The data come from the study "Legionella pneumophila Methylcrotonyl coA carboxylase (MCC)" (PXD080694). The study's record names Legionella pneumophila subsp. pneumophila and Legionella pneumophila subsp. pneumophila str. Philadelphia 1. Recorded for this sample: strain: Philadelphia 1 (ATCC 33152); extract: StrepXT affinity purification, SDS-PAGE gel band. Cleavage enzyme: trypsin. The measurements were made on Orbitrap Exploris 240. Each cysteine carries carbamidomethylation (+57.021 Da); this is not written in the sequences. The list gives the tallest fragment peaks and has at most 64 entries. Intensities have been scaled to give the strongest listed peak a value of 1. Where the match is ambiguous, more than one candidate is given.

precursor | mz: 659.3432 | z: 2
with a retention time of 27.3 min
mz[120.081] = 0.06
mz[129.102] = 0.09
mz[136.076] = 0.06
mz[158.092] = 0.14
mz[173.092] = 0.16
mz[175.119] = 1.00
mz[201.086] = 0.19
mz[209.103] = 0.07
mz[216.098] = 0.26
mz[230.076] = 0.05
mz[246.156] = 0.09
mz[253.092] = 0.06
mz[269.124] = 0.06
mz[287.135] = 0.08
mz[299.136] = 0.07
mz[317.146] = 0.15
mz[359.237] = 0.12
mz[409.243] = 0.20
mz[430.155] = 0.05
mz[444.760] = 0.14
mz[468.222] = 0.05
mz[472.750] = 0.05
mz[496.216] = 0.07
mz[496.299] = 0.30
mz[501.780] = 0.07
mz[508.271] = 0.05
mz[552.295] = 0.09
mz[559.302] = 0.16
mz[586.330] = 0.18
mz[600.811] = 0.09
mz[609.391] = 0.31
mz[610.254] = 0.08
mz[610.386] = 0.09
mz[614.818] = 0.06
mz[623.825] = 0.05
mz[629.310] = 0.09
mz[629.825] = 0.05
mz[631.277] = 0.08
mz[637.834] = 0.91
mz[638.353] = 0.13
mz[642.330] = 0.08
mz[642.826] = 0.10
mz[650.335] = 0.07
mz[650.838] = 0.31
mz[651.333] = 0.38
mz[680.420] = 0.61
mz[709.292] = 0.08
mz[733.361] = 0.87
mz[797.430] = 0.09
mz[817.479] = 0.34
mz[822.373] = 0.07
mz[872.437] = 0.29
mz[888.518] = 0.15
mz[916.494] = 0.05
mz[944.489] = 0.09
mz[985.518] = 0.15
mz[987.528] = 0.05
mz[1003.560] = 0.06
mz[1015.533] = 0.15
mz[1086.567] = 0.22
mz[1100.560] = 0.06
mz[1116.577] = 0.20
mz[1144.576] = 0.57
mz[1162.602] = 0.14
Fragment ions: 175.12 is y1, 246.16 is y2, 359.24 is y3, 496.30 is y4, 609.39 is y5, 680.42 is y6, 817.48 is y7, 409.24 is y7++, 888.52 is y8, 444.76 is y8++, 1003.56 is y9, 559.30 is y10++, 623.83 is y11++, 201.09 is b2, 430.16 is b4, 709.29 is b7, 822.37 is b8, 158.09 is y1-NH3, 985.52 is y9-H2O, 1100.56 is y10-NH3, 614.82 is y11-H2O++, 173.09 is a2, 287.14 is a3, 650.34 is precursor-H2O++, 209.10 is internal AH, 230.08 is internal ND
Match: AENDAHALHLAR (prob. 90%)
PTMs: none
Chemical formula: C55H88N20O18
Mass error: +10.1 ppm
Explained intensity: 42%
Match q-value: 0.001
Order taken from the database: none